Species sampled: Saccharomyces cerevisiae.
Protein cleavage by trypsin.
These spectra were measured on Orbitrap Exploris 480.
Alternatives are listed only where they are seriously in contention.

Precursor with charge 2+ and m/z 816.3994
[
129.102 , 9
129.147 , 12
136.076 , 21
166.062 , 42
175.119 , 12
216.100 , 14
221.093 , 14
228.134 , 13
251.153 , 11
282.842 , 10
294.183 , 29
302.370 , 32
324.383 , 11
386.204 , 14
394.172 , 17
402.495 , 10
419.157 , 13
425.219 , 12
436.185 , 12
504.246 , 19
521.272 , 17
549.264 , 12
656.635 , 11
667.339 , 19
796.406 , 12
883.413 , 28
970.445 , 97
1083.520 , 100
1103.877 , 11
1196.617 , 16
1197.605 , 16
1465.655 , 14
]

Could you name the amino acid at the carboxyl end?
Arginine (R)

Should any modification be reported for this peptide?
Negative.

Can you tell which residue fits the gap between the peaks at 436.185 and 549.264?
The spacing of 113.079 matches leucine or isoleucine (L/I), whose residue mass is 113.084.

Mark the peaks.
175.119 y1 +R
425.219 y3 +SY
667.339 y5 +LE
883.413 y7 +SE
970.445 y8 +S
1083.520 y9 +I
1196.617 y10 +I
221.093 b2 +YG
436.185 b4 +TN
549.264 b5 +I
419.157 b4-17
521.272 a5
228.134 int NI
386.204 int GTNI
136.076 imm(Y)

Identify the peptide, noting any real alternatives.
  YGTNIISSELESYR (confidence 99%)

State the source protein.
ABC1 family protein YPL109C, mitochondrial (YPL109C, Q02981), residues 428 to 441.